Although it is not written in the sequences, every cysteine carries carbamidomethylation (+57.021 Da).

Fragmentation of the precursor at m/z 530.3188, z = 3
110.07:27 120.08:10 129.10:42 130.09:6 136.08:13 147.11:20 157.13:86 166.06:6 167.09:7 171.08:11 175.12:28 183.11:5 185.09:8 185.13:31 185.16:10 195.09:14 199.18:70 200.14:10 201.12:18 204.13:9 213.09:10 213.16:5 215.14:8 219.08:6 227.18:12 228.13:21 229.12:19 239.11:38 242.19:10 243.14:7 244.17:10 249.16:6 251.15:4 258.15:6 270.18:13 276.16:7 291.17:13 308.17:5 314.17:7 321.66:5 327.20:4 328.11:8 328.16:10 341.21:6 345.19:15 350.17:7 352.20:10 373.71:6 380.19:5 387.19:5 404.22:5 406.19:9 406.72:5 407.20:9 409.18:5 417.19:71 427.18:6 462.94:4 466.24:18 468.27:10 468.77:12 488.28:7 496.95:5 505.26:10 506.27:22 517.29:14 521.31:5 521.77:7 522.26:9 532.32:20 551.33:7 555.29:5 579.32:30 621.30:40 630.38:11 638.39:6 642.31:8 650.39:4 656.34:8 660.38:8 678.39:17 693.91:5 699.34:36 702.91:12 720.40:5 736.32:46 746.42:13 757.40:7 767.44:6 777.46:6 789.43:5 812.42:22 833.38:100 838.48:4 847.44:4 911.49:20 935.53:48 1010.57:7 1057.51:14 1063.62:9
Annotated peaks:
| m/z | ion |
|---|---|
| 147.11 | y1+ +K |
| 276.16 | y2+ +E |
| 404.22 | y3+ +Q |
| 517.29 | y4+ +L |
| 630.38 | y5+ +I |
| 767.44 | y6+ +H |
| 838.48 | y7+ +A |
| 935.53 | y8+ +P |
| 468.27 | y8++ |
| 1063.62 | y9+ +K |
| 532.32 | y9++ |
| 638.39 | y11++ +VI |
| 702.91 | y12++ +E |
| 185.13 | b2+ +AL |
| 314.17 | b3+ +E |
| 129.10 | y1-H2O+ |
| 130.09 | y1-NH3+ |
| 258.15 | y2-H2O+ |
| 387.19 | y3-NH3+ |
| 693.91 | y12-H2O++ |
| 157.13 | a2+ |
| 660.38 | internal PAHILQ |
| 110.07 | immonium H |
| 468.77 | y8++ isotope |
Ranked matches:
1. ALEVIKPAHILQEK | very high, 99%
PTMs: none | Molecular formula: C73H125N19O20 | Precursor error: -0.2 ppm | Matched intensity: 27% | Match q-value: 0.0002 | Species: Bos taurus | Observed mass: 1587.935 Da | Order not fixed by the main ion series: A1-L2, V4-I5

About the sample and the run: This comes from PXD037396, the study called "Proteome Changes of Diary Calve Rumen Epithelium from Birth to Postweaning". Origin (species): Bos taurus. Protease: trypsin. Instrument = Q Exactive HF; fragmentation = HCD.